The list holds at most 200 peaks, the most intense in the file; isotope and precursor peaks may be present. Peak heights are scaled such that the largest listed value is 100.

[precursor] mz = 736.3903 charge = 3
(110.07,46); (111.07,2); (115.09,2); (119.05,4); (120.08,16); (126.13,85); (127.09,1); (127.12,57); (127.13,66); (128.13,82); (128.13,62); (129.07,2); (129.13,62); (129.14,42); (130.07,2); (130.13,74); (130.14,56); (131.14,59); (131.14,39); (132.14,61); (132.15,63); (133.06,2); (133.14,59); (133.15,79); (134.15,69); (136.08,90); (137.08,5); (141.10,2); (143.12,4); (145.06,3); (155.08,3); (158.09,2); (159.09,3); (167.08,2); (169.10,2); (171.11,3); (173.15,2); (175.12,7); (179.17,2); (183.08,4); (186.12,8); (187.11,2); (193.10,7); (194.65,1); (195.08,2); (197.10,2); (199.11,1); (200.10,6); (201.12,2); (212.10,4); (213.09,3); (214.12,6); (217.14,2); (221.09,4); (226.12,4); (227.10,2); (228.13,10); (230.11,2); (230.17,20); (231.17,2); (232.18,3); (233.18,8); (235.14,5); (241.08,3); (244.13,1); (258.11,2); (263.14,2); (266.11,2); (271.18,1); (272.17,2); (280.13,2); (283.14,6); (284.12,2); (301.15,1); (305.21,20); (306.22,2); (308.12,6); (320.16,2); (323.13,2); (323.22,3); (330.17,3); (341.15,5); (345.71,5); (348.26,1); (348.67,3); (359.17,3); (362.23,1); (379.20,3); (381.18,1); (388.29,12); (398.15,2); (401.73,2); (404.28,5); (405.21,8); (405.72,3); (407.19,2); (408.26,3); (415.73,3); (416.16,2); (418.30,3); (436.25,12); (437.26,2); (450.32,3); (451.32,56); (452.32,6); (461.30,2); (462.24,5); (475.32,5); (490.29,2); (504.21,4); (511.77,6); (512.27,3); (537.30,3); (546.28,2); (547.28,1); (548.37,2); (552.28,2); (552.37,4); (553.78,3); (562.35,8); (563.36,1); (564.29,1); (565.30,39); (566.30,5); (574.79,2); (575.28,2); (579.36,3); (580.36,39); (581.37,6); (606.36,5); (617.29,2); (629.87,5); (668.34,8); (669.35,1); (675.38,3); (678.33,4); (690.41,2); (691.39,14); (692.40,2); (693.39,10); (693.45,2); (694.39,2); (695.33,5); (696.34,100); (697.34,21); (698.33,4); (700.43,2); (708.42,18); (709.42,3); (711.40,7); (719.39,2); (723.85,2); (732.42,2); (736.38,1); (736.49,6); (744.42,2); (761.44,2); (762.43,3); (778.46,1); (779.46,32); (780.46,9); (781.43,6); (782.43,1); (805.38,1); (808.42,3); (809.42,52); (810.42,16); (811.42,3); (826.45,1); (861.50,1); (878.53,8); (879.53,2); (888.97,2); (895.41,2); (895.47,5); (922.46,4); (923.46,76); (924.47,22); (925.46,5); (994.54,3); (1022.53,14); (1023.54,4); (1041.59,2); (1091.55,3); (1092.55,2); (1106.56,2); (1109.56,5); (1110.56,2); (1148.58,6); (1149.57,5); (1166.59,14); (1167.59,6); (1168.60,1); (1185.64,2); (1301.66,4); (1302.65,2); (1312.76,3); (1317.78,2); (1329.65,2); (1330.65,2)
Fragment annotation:
* 451.32 = y1+ +K[+304.2071]
* 580.36 = y2+ +E
* 708.42 = y3+ +Q
* 779.46 = y4+ +A
* 878.53 = y5+ +V
* 1041.59 = y6+ +Y
* 1185.64 = y8+ +SG
* 436.25 = b1+ +[+304.2071]-M
* 565.30 = b2+ +E
* 696.34 = b3+ +M
* 809.42 = b4+ +I
* 923.46 = b5+ +N
* 1022.53 = b6+ +V
* 1109.56 = b7+ +S
* 1166.59 = b8+ +G
* 1329.65 = b9+ +Y
* 562.35 = y2-H2O+
* 690.41 = y3-H2O+
* 691.39 = y3-NH3+
* 345.71 = y3-H2O++
* 761.44 = y4-H2O+
* 762.43 = y4-NH3+
* 861.50 = y5-NH3+
* 678.33 = b3-H2O+
* 1091.55 = b7-H2O+
* 1148.58 = b8-H2O+
* 408.26 = a1+
* 537.30 = a2+
* 668.34 = a3+
* 781.43 = a4+
* 895.47 = a5+
* 994.54 = a6+
* 1301.66 = a9+
* 143.12 = VA-CO internal
* 145.06 = SG internal
* 169.10 = VS-H2O internal
* 171.11 = VA internal
* 186.12 = NV-CO internal
* 187.11 = VS internal
* 193.10 = GY-CO internal
* 200.10 = AQ internal
* 214.12 = NV internal
* 221.09 = GY internal
* 226.12 = VSG-H2O internal
* 228.13 = IN internal
* 230.11 = QE-CO internal
* 235.14 = YV-CO internal
* 244.13 = VSG internal
* 258.11 = QE internal
* 263.14 = YV internal
* 283.14 = NVS-H2O internal
* 301.15 = NVS internal
* 308.12 = SGY internal
* 320.16 = GYV internal
* 359.17 = MIN internal
* 407.19 = VSGY internal
* 462.24 = YVAQ internal
* 136.08 = Imm-Y
* 305.21 = tag ion
* 126.13 = reporter
* 127.12 = reporter
* 127.13 = reporter
* 128.13 = reporter
* 128.13 = reporter
* 129.13 = reporter
* 129.14 = reporter
* 130.13 = reporter
* 130.14 = reporter
* 131.14 = reporter
* 131.14 = reporter
* 132.14 = reporter
* 132.15 = reporter
* 133.14 = reporter
* 133.15 = reporter
* 134.15 = reporter
* 137.08 = Imm-Y isotope
* 306.22 = tag ion isotope
* 437.26 = b1+ isotope
* 452.32 = y1+ isotope
* 563.36 = y2-H2O+ isotope
* 566.30 = b2+ isotope
* 581.37 = y2+ isotope
* 669.35 = a3+ isotope
* 692.40 = y3-NH3+ isotope
* 697.34 = b3+ isotope
* 709.42 = y3+ isotope
* 780.46 = y4+ isotope
* 782.43 = a4+ isotope
* 810.42 = b4+ isotope
* 811.42 = b4+ 2nd isotope
* 879.53 = y5+ isotope
* 924.47 = b5+ isotope
* 925.46 = b5+ 2nd isotope
* 1023.54 = b6+ isotope
* 1092.55 = b7-H2O+ isotope
* 1110.56 = b7+ isotope
* 1149.57 = b8-H2O+ isotope
* 1167.59 = b8+ isotope
* 1168.60 = b8+ 2nd isotope
* 1330.65 = b9+ isotope
Proposed peptides: {"[+304.2071]-MEMINVSGYVAQEK[+304.2071]": 0.99}
Mods: a TMTpro tag on the N-terminus and a TMTpro tag on K14 | Molecular formula: C84[13C]14H161N19[15N]4O29S2 | Calculated mass: 2206.1623 Da | Mass error: -6.0 ppm | Protein: Lon protease homolog, mitochondrial (LONP1, P36776) | Protein positions: 653-666 | Species: Homo sapiens | Neutral mass: 2206.149 Da | Order not fixed by the main ion series: none

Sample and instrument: The sample was taken from Homo sapiens. Recorded for this sample: strain: LNCaP; material: nuclear lysate. Cleavage enzyme: trypsin. Which instrument and fragmentation? Orbitrap Exploris 480 and HCD.